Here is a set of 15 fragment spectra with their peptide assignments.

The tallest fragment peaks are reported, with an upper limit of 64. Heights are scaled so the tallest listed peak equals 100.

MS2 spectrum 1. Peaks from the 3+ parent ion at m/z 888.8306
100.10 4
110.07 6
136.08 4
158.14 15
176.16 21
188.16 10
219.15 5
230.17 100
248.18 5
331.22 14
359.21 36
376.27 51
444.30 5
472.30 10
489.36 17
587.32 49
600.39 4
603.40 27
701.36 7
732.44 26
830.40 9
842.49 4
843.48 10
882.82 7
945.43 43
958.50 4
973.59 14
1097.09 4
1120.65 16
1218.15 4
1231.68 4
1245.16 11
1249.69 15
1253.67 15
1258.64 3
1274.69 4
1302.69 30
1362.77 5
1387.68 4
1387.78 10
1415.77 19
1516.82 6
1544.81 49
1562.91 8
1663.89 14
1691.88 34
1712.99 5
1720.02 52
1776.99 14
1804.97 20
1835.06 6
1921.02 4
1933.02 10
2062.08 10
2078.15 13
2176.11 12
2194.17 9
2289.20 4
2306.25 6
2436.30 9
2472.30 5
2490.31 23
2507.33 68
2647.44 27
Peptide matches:
- (tmt)-EIDNEDK(tmt)IEFIQENLK(tmt) - very strong, 99%
Observed mass: 2663.470 Da
Peak labels: y(1) +K(tmt) at 376.27, y(2) +L at 489.36, y(3) +N at 603.40, y(4) +E at 732.44, y(6) +IQ at 973.59, y(7) +F at 1120.65, y(8) +E at 1249.69, y(9) +I at 1362.77, y(11) +DK(tmt) at 1835.06, y(13) +NE at 2078.15, y(14)²⁺ +D at 1097.09, y(15) +I at 2306.25, b(1) +(tmt)-E at 359.21, b(2) +I at 472.30, b(3) +D at 587.32, b(4) +N at 701.36, b(5) +E at 830.40, b(6) +D at 945.43, b(7) +K(tmt) at 1302.69, b(8) +I at 1415.77, b(9) +E at 1544.81, b(10) +F at 1691.88, b(11) +I at 1804.97, b(12) +Q at 1933.02, b(13) +E at 2062.08, b(14) +N at 2176.11, b(15) +L at 2289.20, y(5)-H2O at 842.49, y(5)-NH3 at 843.48, y(8)-H2O at 1231.68, b(12)-NH3²⁺ at 958.50, a(1) at 331.22, a(2) at 444.30, a(7) at 1274.69, a(8) at 1387.78, a(9) at 1516.82, a(10) at 1663.89, prec-H2O³⁺ at 882.82, int. K(tmt)IE at 600.39, tag ion at 230.17

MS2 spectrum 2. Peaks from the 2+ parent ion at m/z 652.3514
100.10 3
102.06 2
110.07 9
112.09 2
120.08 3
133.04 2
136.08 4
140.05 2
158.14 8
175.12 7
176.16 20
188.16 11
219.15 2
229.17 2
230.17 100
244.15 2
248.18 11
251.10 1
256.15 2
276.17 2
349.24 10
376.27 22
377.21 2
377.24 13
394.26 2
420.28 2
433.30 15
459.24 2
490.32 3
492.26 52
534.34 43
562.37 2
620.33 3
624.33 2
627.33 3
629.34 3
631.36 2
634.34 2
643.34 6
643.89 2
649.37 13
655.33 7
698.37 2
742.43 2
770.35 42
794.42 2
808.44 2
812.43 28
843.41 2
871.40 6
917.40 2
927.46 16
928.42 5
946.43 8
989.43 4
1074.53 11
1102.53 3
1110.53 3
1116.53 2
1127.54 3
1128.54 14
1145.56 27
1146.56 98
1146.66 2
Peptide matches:
- (tmt)-FDYDTGK(tmt) - very strong, 99%
Observed mass: 1302.688 Da
Peak labels: y(1) +K(tmt) at 376.27, y(2) +G at 433.30, y(3) +T at 534.34, y(4) +D at 649.37, y(5) +Y at 812.43, y(6) +D at 927.46, b(1) +(tmt)-F at 377.24, b(2) +D at 492.26, b(3) +Y at 655.33, b(4) +D at 770.35, b(5) +T at 871.40, b(6) +G at 928.42, y(4)-H2O at 631.36, y(5)-H2O at 794.42, a(1) at 349.24, a(3) at 627.33, a(5) at 843.41, prec-H2O²⁺ at 643.34, immonium F at 120.08, immonium Y at 136.08, tag ion at 230.17

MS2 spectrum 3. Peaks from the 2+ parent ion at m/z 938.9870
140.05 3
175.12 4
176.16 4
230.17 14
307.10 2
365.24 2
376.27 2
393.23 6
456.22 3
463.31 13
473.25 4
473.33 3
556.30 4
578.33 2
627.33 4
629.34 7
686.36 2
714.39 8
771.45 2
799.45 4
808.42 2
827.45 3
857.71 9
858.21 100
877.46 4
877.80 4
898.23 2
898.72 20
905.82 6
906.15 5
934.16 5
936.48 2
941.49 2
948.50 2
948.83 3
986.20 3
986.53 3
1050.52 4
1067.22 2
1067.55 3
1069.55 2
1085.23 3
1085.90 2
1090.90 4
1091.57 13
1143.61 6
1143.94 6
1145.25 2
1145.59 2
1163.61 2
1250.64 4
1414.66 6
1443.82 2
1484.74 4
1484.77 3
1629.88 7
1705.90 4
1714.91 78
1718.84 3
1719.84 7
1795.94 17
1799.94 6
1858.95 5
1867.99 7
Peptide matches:
- (tmt)-YYASLNQTEDSK(tmt) - strong, 90%
Observed mass: 1875.959 Da
Peak labels: y(1) +K(tmt) at 376.27, y(2) +S at 463.31, y(3) +D at 578.33, y(5) +TE at 808.42, y(6) +Q at 936.48, y(7) +N at 1050.52, y(8) +L at 1163.61, y(9) +S at 1250.64, y(11) +YA at 1484.74, b(1) +(tmt)-Y at 393.23, b(2) +Y at 556.30, b(3) +A at 627.33, b(5) +SL at 827.45, b(6) +N at 941.49, b(7) +Q at 1069.55, b(10) +TED at 1414.66, y(8)-H2O at 1145.59, a(1) at 365.24, a(5) at 799.45, tag ion at 230.17

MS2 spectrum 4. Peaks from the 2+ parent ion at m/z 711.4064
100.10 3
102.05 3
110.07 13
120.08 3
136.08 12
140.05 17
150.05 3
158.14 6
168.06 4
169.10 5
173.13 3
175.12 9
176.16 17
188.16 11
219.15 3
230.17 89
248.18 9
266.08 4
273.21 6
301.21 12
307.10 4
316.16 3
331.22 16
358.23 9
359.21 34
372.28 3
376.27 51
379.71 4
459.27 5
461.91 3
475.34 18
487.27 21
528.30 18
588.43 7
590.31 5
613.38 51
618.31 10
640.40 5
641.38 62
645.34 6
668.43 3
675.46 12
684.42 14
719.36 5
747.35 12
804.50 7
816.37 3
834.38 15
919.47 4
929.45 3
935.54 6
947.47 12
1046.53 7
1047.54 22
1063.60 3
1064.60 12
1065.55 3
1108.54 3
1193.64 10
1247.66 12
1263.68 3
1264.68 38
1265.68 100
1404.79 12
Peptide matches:
- (tmt)-EQMESLVK(tmt) - very strong, 99%
Observed mass: 1420.798 Da
Peak labels: y(1) +K(tmt) at 376.27, y(2) +V at 475.34, y(3) +L at 588.43, y(4) +S at 675.46, y(5) +E at 804.50, y(6) +M at 935.54, y(7) +Q at 1063.60, b(1) +(tmt)-E at 359.21, b(2) +Q at 487.27, b(3) +M at 618.31, b(4) +E at 747.35, b(5) +S at 834.38, b(6) +L at 947.47, b(7) +V at 1046.53, b(5)-H2O at 816.37, b(6)-H2O at 929.45, a(1) at 331.22, a(2) at 459.27, a(3) at 590.31, a(4) at 719.36, a(6) at 919.47, immonium E at 102.05, tag ion at 230.17

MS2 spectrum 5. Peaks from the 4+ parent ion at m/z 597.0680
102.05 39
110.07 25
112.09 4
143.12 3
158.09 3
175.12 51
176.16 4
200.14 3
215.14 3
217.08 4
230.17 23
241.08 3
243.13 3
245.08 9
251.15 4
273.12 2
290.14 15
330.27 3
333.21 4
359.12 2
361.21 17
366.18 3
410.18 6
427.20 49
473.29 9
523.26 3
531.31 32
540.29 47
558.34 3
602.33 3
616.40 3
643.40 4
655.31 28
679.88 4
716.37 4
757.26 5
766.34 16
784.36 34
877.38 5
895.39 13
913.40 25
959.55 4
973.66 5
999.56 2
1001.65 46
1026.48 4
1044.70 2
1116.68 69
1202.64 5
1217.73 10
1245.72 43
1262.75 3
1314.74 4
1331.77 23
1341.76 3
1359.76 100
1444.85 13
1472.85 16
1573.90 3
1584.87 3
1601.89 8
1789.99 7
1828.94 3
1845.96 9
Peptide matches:
- (tmt)-MIGIK(tmt)DENLEEDLHDR - very strong, 99%
Observed mass: 2384.243 Da
Peak labels: y(1) +R at 175.12, y(2) +D at 290.14, y(3) +H at 427.20, y(4) +L at 540.29, y(5) +D at 655.31, y(6) +E at 784.36, y(7) +E at 913.40, y(8) +L at 1026.48, b(1) +(tmt)-M at 361.21, b(3) +IG at 531.31, b(5) +IK(tmt) at 1001.65, b(6) +D at 1116.68, b(7) +E at 1245.72, b(8) +N at 1359.76, b(9) +L at 1472.85, b(10) +E at 1601.89, b(12) +ED at 1845.96, y(1)-NH3 at 158.09, y(2)-NH3 at 273.12, y(3)-NH3 at 410.18, y(4)-NH3 at 523.26, y(6)-H2O at 766.34, y(7)-H2O at 895.39, b(8)-H2O at 1341.76, b(10)-NH3 at 1584.87, b(12)-NH3 at 1828.94, a(1) at 333.21, a(5) at 973.66, a(7) at 1217.73, a(8) at 1331.77, a(9) at 1444.85, a(10) at 1573.90, int. LE-CO at 215.14, int. DE-CO at 217.08, int. LE at 243.13, int. DE at 245.08, int. LH at 251.15, int. DEN at 359.12, int. DLH at 366.18, int. K(tmt)D at 473.29, int. K(tmt)DE at 602.33, int. GIK(tmt)D at 643.40, int. K(tmt)DEN at 716.37, immonium E at 102.05, immonium H at 110.07, immonium R-NH3 at 112.09, tag ion at 230.17

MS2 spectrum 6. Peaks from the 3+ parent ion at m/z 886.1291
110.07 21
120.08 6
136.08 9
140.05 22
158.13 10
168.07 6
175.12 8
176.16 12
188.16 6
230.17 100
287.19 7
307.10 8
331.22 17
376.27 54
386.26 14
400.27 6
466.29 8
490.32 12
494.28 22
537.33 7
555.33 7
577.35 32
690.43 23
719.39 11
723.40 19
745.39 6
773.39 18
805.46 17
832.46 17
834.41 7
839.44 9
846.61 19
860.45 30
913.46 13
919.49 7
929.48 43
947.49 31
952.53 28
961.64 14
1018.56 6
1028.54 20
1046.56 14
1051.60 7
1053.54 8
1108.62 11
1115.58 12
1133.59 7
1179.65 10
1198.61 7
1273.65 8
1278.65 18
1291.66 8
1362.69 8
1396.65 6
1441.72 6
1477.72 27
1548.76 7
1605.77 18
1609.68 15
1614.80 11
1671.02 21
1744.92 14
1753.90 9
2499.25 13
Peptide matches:
- (tmt)-GIHGEHSVSTGADAGVFDISNK(tmt) - very strong, 99%
Observed mass: 2655.365 Da
Peak labels: y(1) +K(tmt) at 376.27, y(2) +N at 490.32, y(3) +S at 577.35, y(4) +I at 690.43, y(5) +D at 805.46, y(6) +F at 952.53, y(7) +V at 1051.60, y(8) +G at 1108.62, y(9) +A at 1179.65, b(1) +(tmt)-G at 287.19, b(2) +I at 400.27, b(3) +H at 537.33, b(5) +GE at 723.40, b(6) +H at 860.45, b(7) +S at 947.49, b(8) +V at 1046.56, b(9) +S at 1133.59, b(11) +TG at 1291.66, b(12) +A at 1362.69, b(13) +D at 1477.72, b(14) +A at 1548.76, b(15) +G at 1605.77, b(7)-H2O at 929.48, b(8)-H2O at 1028.54, b(9)-H2O at 1115.58, b(11)-H2O at 1273.65, a(6) at 832.46, a(7) at 919.49, a(8) at 1018.56, immonium H at 110.07, immonium F at 120.08, tag ion at 230.17

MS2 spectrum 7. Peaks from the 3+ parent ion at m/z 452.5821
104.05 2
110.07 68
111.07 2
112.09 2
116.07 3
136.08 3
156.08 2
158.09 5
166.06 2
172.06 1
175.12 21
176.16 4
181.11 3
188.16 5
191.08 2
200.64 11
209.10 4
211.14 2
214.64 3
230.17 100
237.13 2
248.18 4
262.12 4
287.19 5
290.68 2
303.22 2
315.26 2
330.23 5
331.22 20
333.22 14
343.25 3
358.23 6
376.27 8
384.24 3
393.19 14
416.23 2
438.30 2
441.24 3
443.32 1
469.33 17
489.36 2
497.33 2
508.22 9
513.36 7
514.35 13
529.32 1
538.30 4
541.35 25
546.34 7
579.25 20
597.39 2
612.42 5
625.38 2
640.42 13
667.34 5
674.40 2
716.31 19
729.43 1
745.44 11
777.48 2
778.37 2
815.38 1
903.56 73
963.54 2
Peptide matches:
- (tmt)-TPLVHADSMR - very strong, 99%
Observed mass: 1354.724 Da
Peak labels: y(1) +R at 175.12, y(3) +SM at 393.19, y(4) +D at 508.22, y(5) +A at 579.25, y(6) +H at 716.31, y(7) +V at 815.38, b(1) +(tmt)-T at 331.22, b(3) +PL at 541.35, b(4) +V at 640.42, b(5) +H at 777.48, b(7) +AD at 963.54, y(1)-NH3 at 158.09, a(1) at 303.22, a(3) at 513.36, a(4) at 612.42, immonium M at 104.05, immonium H at 110.07, immonium R-NH3 at 112.09, tag ion at 230.17

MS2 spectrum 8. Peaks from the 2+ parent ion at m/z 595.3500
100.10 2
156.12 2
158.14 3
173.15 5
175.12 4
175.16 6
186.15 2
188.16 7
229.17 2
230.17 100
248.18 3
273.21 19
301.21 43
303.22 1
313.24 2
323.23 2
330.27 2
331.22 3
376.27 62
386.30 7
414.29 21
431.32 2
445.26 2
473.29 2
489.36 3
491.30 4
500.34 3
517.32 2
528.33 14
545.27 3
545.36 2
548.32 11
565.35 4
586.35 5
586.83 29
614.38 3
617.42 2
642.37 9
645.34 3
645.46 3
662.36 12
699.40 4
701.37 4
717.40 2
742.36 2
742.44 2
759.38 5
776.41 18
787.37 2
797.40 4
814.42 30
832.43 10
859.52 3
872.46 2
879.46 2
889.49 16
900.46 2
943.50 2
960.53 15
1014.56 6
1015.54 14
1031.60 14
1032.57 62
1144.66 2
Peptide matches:
- (tmt)-ALNNGDK(tmt) - very strong, 99%
Observed mass: 1188.685 Da
Peak labels: y(1) +K(tmt) at 376.27, y(2) +D at 491.30, y(3) +G at 548.32, y(4) +N at 662.36, y(5) +N at 776.41, y(6) +L at 889.49, b(1) +(tmt)-A at 301.21, b(2) +L at 414.29, b(3) +N at 528.33, b(4) +N at 642.37, b(5) +G at 699.40, b(6) +D at 814.42, y(2)-H2O at 473.29, y(4)-NH3 at 645.34, y(5)-NH3 at 759.38, y(6)-NH3 at 872.46, b(6)-NH3 at 797.40, a(1) at 273.21, a(2) at 386.30, a(3) at 500.34, a(4) at 614.38, prec-H2O²⁺ at 586.35, prec-NH3²⁺ at 586.83, tag ion at 230.17

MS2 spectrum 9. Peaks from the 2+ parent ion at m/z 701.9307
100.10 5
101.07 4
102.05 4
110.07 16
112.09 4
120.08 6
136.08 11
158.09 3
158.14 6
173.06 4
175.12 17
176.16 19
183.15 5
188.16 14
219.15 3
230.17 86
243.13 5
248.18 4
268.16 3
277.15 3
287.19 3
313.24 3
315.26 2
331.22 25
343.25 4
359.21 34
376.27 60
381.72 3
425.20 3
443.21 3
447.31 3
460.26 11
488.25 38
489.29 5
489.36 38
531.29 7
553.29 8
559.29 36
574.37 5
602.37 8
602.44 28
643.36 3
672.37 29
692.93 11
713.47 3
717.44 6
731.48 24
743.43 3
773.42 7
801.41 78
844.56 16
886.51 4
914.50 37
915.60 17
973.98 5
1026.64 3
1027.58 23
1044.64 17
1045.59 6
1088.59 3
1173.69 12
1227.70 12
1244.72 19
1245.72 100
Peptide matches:
- (tmt)-EEALEILK(tmt) - very strong, 99%
Observed mass: 1401.847 Da
Peak labels: y(1) +K(tmt) at 376.27, y(2) +L at 489.36, y(3) +I at 602.44, y(4) +E at 731.48, y(5) +L at 844.56, y(6) +A at 915.60, y(7) +E at 1044.64, b(1) +(tmt)-E at 359.21, b(2) +E at 488.25, b(3) +A at 559.29, b(4) +L at 672.37, b(5) +E at 801.41, b(6) +I at 914.50, b(7) +L at 1027.58, y(4)-H2O at 713.47, y(7)-H2O at 1026.64, a(1) at 331.22, a(2) at 460.26, a(3) at 531.29, a(5) at 773.42, a(6) at 886.51, prec-H2O²⁺ at 692.93, int. LE at 243.13, int. EALE at 443.21, immonium E at 102.05, tag ion at 230.17

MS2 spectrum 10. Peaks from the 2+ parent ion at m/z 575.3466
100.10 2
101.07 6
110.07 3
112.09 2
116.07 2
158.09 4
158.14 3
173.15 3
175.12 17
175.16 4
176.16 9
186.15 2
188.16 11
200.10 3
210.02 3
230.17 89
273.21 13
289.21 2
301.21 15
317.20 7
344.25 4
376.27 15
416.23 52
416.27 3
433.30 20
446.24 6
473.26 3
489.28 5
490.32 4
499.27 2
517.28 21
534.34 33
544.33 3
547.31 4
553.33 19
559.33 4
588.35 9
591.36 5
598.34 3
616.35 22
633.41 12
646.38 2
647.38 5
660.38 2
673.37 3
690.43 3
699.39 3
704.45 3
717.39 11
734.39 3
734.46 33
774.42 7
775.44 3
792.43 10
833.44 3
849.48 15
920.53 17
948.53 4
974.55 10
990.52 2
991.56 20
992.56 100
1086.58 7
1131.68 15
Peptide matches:
- (tmt)-ADTVTGK(tmt) - very strong, 99%
Observed mass: 1148.679 Da
Peak labels: y(1) +K(tmt) at 376.27, y(2) +G at 433.30, y(3) +T at 534.34, y(4) +V at 633.41, y(5) +T at 734.46, y(6) +D at 849.48, b(1) +(tmt)-A at 301.21, b(2) +D at 416.23, b(3) +T at 517.28, b(4) +V at 616.35, b(5) +T at 717.39, b(6) +G at 774.42, y(2)-NH3 at 416.27, b(3)-H2O at 499.27, b(4)-H2O at 598.34, b(5)-H2O at 699.39, a(1) at 273.21, a(3) at 489.28, a(4) at 588.35, tag ion at 230.17

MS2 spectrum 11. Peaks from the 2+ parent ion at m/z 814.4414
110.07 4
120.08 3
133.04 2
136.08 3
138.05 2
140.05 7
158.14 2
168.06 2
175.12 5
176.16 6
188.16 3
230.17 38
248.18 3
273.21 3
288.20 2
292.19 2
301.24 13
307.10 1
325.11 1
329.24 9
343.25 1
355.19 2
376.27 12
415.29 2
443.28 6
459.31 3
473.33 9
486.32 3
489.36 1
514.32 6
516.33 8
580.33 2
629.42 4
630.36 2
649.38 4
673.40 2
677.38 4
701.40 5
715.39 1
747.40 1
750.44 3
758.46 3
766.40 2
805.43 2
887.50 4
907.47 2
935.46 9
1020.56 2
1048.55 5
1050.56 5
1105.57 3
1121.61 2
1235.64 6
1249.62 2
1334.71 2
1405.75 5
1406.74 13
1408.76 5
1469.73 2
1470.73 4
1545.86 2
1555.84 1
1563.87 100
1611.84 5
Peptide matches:
- (tmt)-VNAYEELGM(ox)K(tmt) - very strong, 99%
Observed mass: 1626.868 Da
Peak labels: y(1) +K(tmt) at 376.27, y(3) +GM(ox) at 580.33, b(1) +(tmt)-V at 329.24, b(2) +N at 443.28, b(3) +A at 514.32, b(4) +Y at 677.38, b(6) +EE at 935.46, b(7) +L at 1048.55, b(8) +G at 1105.57, y(2)-CH4SO at 459.31, y(3)-CH4SO at 516.33, y(4)-CH4SO at 629.42, y(5)-CH4SO at 758.46, y(6)-CH4SO at 887.50, y(7)-CH4SO at 1050.56, y(8)-CH4SO at 1121.61, y(9)-CH4SO at 1235.64, a(1) at 301.24, a(2) at 415.29, a(3) at 486.32, a(4) at 649.38, a(6) at 907.47, a(7) at 1020.56, prec-H2O²⁺ at 805.43, immonium Y at 136.08, tag ion at 230.17

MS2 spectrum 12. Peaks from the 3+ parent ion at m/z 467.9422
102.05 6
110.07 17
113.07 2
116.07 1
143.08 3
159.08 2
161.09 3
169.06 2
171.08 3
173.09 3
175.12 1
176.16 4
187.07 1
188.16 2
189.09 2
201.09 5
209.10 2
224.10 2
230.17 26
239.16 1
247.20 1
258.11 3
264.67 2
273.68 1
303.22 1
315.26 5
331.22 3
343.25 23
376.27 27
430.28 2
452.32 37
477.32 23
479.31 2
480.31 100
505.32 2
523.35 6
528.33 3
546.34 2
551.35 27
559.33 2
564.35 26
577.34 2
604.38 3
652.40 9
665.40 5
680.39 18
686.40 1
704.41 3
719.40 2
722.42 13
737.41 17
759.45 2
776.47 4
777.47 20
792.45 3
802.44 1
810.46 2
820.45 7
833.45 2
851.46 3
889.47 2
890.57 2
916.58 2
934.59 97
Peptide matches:
- (tmt)-LHAEGTSTK(tmt) - very strong, 99%
Observed mass: 1400.805 Da
Peak labels: y(1) +K(tmt) at 376.27, y(2) +T at 477.32, y(2)²⁺ at 239.16, y(3) +S at 564.35, y(4) +T at 665.40, y(5) +G at 722.42, y(6) +E at 851.46, b(1) +(tmt)-L at 343.25, b(2) +H at 480.31, b(3) +A at 551.35, b(4) +E at 680.39, b(5) +G at 737.41, y(3)-H2O at 546.34, y(3)-H2O²⁺ at 273.68, y(5)-H2O at 704.41, y(6)-H2O at 833.45, b(5)-H2O at 719.40, b(6)-H2O at 820.45, a(1) at 315.26, a(2) at 452.32, a(3) at 523.35, a(4) at 652.40, int. GT at 159.08, int. TS-CO at 161.09, int. EG-H2O at 169.06, int. TS-H2O at 171.08, int. AE-CO at 173.09, int. EG at 187.07, int. TS at 189.09, int. AE at 201.09, int. HA at 209.10, int. AEG at 258.11, immonium E at 102.05, immonium H at 110.07, tag ion at 230.17

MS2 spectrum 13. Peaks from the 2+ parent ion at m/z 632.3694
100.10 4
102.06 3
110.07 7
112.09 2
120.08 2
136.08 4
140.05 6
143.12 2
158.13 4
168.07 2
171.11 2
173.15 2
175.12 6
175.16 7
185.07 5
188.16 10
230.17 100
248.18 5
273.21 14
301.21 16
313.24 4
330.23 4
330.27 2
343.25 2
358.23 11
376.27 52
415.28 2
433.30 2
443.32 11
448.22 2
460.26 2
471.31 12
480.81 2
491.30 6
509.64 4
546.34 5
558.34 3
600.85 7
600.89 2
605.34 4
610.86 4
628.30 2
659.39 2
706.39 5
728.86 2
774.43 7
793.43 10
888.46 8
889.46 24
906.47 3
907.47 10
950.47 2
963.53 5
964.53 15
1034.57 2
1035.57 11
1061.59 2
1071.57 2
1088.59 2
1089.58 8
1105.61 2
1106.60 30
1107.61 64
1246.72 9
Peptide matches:
- (tmt)-AGLSTNDK(tmt) - very strong, 99%
Observed mass: 1262.724 Da
Peak labels: y(1) +K(tmt) at 376.27, y(2) +D at 491.30, y(3) +N at 605.34, y(4) +T at 706.39, y(5) +S at 793.43, y(7) +GL at 963.53, b(1) +(tmt)-A at 301.21, b(2) +G at 358.23, b(3) +L at 471.31, b(4) +S at 558.34, b(5) +T at 659.39, b(7) +ND at 888.46, a(1) at 273.21, a(2) at 330.23, a(3) at 443.32, tag ion at 230.17

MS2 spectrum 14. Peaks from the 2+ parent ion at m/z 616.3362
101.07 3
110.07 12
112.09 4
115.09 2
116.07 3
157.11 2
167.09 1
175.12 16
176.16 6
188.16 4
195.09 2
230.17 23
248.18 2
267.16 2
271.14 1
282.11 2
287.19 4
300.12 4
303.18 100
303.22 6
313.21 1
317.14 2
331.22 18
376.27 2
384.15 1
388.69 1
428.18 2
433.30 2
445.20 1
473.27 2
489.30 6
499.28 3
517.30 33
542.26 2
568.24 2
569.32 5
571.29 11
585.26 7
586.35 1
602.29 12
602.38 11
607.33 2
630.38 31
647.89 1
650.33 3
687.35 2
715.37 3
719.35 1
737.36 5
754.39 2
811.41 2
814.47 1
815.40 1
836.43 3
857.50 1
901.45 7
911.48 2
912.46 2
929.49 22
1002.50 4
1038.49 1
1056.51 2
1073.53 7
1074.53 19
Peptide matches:
- (tmt)-TWIPSDQR - very strong, 99%
Observed mass: 1230.658 Da
Peak labels: y(1) +R at 175.12, y(2) +Q at 303.18, y(5) +PSD at 602.29, y(6) +I at 715.37, y(7) +W at 901.45, b(1) +(tmt)-T at 331.22, b(2) +W at 517.30, b(3) +I at 630.38, b(5) +PS at 814.47, b(6) +D at 929.49, y(1)-H2O at 157.11, y(5)-NH3 at 585.26, b(2)-H2O at 499.28, b(6)-H2O at 911.48, a(1) at 303.22, a(2) at 489.30, a(3) at 602.38, prec-H2O²⁺ at 607.33, int. PSD-H2O at 282.11, int. PSD at 300.12, int. PSDQ at 428.18, immonium Q at 101.07, immonium R-NH3 at 112.09, tag ion at 230.17

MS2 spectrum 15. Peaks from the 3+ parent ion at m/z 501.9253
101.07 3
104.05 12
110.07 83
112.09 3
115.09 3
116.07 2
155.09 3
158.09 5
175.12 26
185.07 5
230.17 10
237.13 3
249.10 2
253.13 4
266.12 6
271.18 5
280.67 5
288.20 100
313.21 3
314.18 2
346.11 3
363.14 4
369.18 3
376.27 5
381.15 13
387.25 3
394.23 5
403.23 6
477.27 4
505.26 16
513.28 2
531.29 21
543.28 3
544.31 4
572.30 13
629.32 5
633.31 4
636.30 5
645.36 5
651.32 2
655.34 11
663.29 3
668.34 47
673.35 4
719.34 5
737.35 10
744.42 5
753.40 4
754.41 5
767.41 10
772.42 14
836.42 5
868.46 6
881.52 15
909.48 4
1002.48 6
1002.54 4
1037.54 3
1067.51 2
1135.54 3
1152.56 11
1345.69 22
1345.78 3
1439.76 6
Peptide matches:
- (tmt)-M(ox)QMTVHQDIR - very strong, 99%
Observed mass: 1502.754 Da
Peak labels: y(1) +R at 175.12, y(2) +I at 288.20, y(3) +D at 403.23, y(4) +Q at 531.29, y(5) +H at 668.34, y(6) +V at 767.41, y(7) +T at 868.46, b(2) +(tmt)-M(ox)Q at 505.26, b(3) +M at 636.30, b(4) +T at 737.35, b(5) +V at 836.42, y(1)-NH3 at 158.09, y(2)-NH3 at 271.18, y(4)-H2O at 513.28, y(5)-NH3 at 651.32, b(3)-CH4SO at 572.30, b(4)-CH4SO at 673.35, b(4)-H2O at 719.34, b(5)-CH4SO at 772.42, b(6)-CH4SO at 909.48, b(7)-CH4SO at 1037.54, b(8)-CH4SO at 1152.56, a(2) at 477.27, int. VH at 237.13, int. HQ at 266.12, int. HQD at 381.15, immonium Q at 101.07, immonium M at 104.05, immonium H at 110.07, immonium R-NH3 at 112.09, tag ion at 230.17

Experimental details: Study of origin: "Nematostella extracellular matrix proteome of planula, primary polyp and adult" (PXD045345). Biological source: Nematostella vectensis. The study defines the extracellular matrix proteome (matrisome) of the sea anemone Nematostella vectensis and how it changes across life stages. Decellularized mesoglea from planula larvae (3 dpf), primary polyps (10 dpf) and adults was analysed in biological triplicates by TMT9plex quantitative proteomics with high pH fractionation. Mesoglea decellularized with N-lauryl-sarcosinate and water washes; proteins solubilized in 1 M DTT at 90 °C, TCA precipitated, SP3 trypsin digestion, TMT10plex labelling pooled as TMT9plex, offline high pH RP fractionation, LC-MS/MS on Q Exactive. Enzyme used for proteolysis: trypsin. Note that the instrument was Q Exactive.